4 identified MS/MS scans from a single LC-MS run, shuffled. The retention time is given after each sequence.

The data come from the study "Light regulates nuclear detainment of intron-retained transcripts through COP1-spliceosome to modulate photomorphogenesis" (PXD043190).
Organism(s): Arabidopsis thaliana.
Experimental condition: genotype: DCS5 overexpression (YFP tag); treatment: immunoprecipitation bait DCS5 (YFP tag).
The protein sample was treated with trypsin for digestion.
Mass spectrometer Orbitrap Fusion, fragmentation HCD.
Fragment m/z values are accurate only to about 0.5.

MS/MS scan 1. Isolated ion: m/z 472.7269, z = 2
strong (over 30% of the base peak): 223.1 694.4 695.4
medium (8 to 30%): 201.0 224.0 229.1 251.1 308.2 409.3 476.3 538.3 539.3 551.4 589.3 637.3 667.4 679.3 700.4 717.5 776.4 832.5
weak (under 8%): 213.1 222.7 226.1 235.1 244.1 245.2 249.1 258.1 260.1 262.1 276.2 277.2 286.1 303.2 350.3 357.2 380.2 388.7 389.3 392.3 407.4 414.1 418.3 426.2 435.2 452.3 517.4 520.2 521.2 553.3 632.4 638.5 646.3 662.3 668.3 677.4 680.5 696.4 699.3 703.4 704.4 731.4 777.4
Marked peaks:
a2+	223.1
y2-H2O+	244.1
b2+	251.1
y2+	262.1
b3+	308.2
y3-NH3+	392.3
y3+	409.3
y4-H2O+	520.2
y4-NH3+	521.2
y4+	538.3
y4+ 13C	539.3
y5+	637.3
y5+ 13C	638.5
y6-NH3+	677.4
y6+	694.4
y6+ 13C	695.4
ID: SYGVEFSR
Match confidence: 99%
tR = 39.1 min

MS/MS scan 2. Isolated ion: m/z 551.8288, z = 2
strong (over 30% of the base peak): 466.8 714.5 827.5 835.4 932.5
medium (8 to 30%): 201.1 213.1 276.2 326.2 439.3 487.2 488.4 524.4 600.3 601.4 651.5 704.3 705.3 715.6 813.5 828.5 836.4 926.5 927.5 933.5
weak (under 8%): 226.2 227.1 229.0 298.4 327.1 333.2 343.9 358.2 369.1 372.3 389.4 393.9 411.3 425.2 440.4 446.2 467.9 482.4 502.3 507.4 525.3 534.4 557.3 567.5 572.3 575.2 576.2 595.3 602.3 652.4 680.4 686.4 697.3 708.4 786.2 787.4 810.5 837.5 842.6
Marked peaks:
y3+ or b2+	276.2
y4+	389.4
y5+	502.3
b5+	601.4
b5+ 13C	602.3
b6-NH3+	697.3
b6+	714.5
b6+ 13C	715.6
b7-NH3+	810.5
y8+	827.5
y8+ 13C	828.5
b8+	926.5
ID: FKPDIILVSA
Match confidence: 99%
tR = 64.0 min

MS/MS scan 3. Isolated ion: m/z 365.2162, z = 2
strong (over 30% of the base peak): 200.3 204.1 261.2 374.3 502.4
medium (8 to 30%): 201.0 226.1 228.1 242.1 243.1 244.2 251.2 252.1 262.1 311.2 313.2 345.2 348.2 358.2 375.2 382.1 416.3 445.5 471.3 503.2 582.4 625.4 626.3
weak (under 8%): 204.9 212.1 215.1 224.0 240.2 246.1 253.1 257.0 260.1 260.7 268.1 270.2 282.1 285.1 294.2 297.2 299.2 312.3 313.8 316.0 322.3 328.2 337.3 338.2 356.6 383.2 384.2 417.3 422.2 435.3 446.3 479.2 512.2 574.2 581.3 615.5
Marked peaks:
a2+	200.3
y2+	204.1
b2+	228.1
y3+	261.2
b3-NH3+	268.1
b3+	285.1
b4-H2O+	338.2
y4+	374.3
y4+ 13C	375.2
y6+	502.4
y6+ 13C	503.2
ID: NIGAIGGK
Match confidence: 99%
tR = 27.0 min

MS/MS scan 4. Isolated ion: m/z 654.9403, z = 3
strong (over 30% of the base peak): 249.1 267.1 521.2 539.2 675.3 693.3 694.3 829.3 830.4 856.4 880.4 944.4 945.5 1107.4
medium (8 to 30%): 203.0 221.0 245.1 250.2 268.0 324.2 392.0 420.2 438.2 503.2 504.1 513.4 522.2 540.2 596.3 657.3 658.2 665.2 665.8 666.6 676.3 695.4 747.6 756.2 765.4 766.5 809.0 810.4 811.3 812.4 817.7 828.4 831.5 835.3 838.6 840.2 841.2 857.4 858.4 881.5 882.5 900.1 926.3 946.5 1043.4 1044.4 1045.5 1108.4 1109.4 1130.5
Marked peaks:
b2-H2O+ or y2-H2O+	249.1
y2+ or b2+	267.1
b3+	324.2
b4+	438.2
b5-H2O+	521.2
b5+	539.2
b5+ 13C	540.2
b11++	596.3
b7-H2O+	675.3
b7-H2O+ 13C	676.3
b7+	693.3
b7+ 13C	694.3
y6+	829.3
y6+ 13C	830.4
b8+	856.4
b8+ 13C	857.4
y7-H2O+	926.3
y7+	944.4
y7+ 13C	945.5
y8+	1107.4
y8+ 13C	1108.4
ID: EHGNTPGYYDGRYWTM(+15.99)
Match confidence: 85%
Competing matches: EHGNTPGYYDGRYW(+15.99)TM 15%
The site of the modification is ambiguous.
tR = 43.6 min